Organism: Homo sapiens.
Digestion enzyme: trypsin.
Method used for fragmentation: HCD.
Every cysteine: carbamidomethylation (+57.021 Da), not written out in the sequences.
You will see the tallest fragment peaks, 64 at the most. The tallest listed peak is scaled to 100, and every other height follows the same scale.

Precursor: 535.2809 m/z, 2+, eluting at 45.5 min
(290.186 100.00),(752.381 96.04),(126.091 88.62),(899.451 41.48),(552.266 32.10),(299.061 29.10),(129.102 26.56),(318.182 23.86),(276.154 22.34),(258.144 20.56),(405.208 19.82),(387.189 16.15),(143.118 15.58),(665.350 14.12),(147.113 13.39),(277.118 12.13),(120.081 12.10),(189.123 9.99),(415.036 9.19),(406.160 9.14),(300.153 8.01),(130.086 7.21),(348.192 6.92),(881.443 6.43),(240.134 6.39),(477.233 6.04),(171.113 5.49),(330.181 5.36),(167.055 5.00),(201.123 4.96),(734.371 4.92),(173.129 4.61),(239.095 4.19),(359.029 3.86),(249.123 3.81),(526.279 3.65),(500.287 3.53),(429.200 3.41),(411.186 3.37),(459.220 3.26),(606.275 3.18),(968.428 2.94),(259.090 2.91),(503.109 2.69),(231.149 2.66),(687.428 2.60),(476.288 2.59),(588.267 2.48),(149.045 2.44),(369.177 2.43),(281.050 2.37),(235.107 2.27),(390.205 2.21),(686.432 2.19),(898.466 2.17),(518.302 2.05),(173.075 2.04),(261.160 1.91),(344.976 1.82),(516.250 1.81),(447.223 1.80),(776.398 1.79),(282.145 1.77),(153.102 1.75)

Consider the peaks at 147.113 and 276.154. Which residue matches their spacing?
The observed gap, 129.041, agrees with the residue mass of glutamate (E), 129.043.

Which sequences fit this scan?
[+42.0106]-KFSIFEEK
Est. probability: 99%

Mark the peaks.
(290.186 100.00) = a2,(752.381 96.04) = y6,(126.091 88.62) = unassigned,(899.451 41.48) = y7,(552.266 32.10) = y4,(299.061 29.10) = unassigned,(129.102 26.56) = y1-H2O,(318.182 23.86) = b2,(276.154 22.34) = y2,(258.144 20.56) = y2-H2O,(405.208 19.82) = unassigned,(387.189 16.15) = y3-H2O,(143.118 15.58) = a1,(665.350 14.12) = y5,(147.113 13.39) = y1,(277.118 12.13) = int. FE,(120.081 12.10) = immonium F,(189.123 9.99) = unassigned,(415.036 9.19) = unassigned,(406.160 9.14) = int. FEE,(300.153 8.01) = unassigned,(130.086 7.21) = y1-NH3,(348.192 6.92) = int. FSI,(881.443 6.43) = y7-H2O,(240.134 6.39) = unassigned,(477.233 6.04) = int. SIFE,(171.113 5.49) = b1,(330.181 5.36) = int. FSI-H2O,(167.055 5.00) = unassigned,(201.123 4.96) = int. SI,(734.371 4.92) = y6-H2O,(173.129 4.61) = int. SI-CO,(239.095 4.19) = unassigned,(359.029 3.86) = unassigned,(249.123 3.81) = int. FE-CO,(526.279 3.65) = precursor-H2O 2+,(500.287 3.53) = b4-H2O,(429.200 3.41) = unassigned,(411.186 3.37) = unassigned,(459.220 3.26) = unassigned,(606.275 3.18) = unassigned,(968.428 2.94) = unassigned,(259.090 2.91) = int. EE,(503.109 2.69) = unassigned,(231.149 2.66) = unassigned,(687.428 2.60) = unassigned,(476.288 2.59) = unassigned,(588.267 2.48) = unassigned,(149.045 2.44) = unassigned,(369.177 2.43) = unassigned,(281.050 2.37) = unassigned,(235.107 2.27) = int. FS,(390.205 2.21) = int. IFE,(686.432 2.19) = unassigned,(898.466 2.17) = unassigned,(518.302 2.05) = b4,(173.075 2.04) = unassigned,(261.160 1.91) = int. IF,(344.976 1.82) = unassigned,(516.250 1.81) = unassigned,(447.223 1.80) = unassigned,(776.398 1.79) = b6-H2O,(282.145 1.77) = unassigned,(153.102 1.75) = unassigned